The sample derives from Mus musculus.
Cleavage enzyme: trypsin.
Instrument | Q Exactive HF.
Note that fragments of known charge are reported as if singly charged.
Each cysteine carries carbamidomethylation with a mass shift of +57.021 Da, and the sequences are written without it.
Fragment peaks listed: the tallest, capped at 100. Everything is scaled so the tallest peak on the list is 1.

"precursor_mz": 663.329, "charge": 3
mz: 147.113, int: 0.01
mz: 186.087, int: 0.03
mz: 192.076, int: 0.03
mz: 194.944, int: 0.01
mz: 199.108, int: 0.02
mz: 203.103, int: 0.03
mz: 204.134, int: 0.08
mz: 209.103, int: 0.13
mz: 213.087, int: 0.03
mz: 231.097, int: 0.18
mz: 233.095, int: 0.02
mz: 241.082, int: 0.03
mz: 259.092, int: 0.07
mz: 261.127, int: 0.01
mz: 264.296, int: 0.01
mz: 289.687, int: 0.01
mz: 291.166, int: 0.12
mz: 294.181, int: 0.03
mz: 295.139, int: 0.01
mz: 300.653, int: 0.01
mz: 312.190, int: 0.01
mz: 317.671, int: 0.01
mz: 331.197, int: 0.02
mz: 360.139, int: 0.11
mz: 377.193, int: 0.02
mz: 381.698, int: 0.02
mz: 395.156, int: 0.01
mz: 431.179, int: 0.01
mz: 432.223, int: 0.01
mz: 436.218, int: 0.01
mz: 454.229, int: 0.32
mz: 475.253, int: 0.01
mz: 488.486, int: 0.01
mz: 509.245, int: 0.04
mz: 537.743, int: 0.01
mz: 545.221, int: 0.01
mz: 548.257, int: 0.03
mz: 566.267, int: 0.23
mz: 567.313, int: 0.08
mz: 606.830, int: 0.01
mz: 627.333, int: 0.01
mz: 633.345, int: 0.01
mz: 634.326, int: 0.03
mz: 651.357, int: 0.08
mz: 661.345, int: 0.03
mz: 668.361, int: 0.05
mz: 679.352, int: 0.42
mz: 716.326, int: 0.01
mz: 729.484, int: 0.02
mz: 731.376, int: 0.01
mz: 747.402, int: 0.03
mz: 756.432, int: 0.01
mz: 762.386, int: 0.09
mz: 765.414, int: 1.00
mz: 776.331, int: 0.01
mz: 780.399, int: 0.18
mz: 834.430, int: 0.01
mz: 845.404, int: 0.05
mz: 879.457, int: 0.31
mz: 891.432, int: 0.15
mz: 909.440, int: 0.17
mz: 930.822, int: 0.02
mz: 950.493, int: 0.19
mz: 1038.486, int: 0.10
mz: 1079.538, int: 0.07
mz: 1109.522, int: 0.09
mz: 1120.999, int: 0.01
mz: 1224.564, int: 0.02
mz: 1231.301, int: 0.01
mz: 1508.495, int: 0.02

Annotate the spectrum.
147.113 is y1 +K, 204.134 is y2 +G, 291.166 is y3 +S, 454.229 is y4 +Y, 567.313 is y5 +I, 668.361 is y6 +T, 765.414 is y7 +P, 879.457 is y8 +N, 950.493 is y9 +A, 1079.538 is y10 +E, 209.103 is b2 +AH, 509.245 is b5 +SVN, 566.267 is b6 +G, 679.352 is b7 +I, 780.399 is b8 +T, 909.440 is b9 +E, 1038.486 is b10 +E, 1109.522 is b11 +A, 436.218 is y4-18, 747.402 is y7-18, 377.193 is b4-18, 548.257 is b6-18, 661.345 is b7-18, 762.386 is b8-18, 381.698 is b8-18(2+), 891.432 is b9-18, 651.357 is a7, 186.087 is internal AN, 199.108 is internal PT, 203.103 is internal TE-28, 213.087 is internal TE-18, 231.097 is internal TE, 241.082 is internal EE-18, 259.092 is internal EE, 294.181 is internal PTI-18, 312.190 is internal PTI, 360.139 is internal TEE, 431.179 is internal TEEA, 475.253 is internal PTIY

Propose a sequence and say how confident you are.
AHSVNGITEEANPTIYSGK
ID confidence: secure, 99%
Close rivals: nothing close

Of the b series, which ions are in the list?
b2, b5, b6, b7, b8, b9, b10 and b11.

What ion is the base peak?
m/z 765.414 corresponds to y7, i.e. the last 7 residues (PTIYSGK), charge 1+.

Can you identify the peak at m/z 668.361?
The annotation at m/z 668.361 is y6, which stands for the last 6 residues (TIYSGK), charge 1+.